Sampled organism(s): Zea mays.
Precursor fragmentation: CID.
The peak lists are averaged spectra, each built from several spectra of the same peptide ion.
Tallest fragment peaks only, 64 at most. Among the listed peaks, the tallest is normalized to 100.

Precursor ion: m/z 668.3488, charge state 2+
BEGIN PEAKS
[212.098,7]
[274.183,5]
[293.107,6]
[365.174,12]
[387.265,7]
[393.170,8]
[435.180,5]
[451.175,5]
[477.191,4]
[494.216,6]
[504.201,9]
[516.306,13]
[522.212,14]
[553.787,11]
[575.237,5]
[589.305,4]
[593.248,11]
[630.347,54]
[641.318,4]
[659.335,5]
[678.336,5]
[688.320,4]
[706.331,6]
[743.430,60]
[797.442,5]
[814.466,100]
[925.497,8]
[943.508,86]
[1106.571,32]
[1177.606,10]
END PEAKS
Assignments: 274.18 y2+ +VR | 387.27 y3+ +I | 516.31 y4+ +E | 630.35 y5+ +N | 743.43 y6+ +L | 814.47 y7+ +A | 943.51 y8+ +E | 1106.57 y9+ +Y | 553.79 y9++ | 1177.61 y10+ +A | 589.31 y10++ | 393.17 b4+ | 522.21 b5+ +E | 593.25 b6+ +A | 706.33 b7+ +L | 797.44 y7-NH3+ | 925.50 y8-H2O+ | 212.10 b3-H2O+ | 504.20 b5-H2O+ | 575.24 b6-H2O+ | 688.32 b7-H2O+ | 365.17 a4+ | 494.22 a5+ | 678.34 a7+ | 659.34 parent-H2O++ | 293.11 internal YE | 435.18 internal AYEA | 451.18 internal SAYE
What it could be:
1. ASAYEALNEIVR (very high)
Calculated mass: 1334.6830 Da
Stretches of unproven order: A1-S2, V11-R12